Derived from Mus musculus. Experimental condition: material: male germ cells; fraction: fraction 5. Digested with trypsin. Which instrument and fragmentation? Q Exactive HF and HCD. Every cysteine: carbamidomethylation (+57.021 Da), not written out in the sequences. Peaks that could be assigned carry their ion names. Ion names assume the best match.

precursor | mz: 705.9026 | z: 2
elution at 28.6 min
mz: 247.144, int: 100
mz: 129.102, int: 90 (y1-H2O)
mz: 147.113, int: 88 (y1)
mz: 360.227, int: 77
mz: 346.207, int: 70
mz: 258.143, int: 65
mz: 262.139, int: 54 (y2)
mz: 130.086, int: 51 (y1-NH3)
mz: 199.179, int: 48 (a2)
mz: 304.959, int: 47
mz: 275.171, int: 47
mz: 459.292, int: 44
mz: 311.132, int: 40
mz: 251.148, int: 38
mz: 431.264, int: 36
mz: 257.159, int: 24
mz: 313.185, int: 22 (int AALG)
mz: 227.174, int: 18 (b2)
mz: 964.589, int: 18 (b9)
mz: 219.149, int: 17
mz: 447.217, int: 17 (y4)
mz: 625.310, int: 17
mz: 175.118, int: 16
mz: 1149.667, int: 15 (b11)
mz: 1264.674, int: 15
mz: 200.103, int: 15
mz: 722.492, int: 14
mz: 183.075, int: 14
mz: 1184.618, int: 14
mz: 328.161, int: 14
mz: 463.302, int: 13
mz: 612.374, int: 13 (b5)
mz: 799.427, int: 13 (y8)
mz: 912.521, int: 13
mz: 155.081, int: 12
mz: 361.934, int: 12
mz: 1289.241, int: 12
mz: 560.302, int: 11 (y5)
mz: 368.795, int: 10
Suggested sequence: ILTQRPAALGQDK, 99%
Modified residues: none
Molecular formula: C61H107N19O19
Intensity explained: 37%
Bond coverage: 6 of 12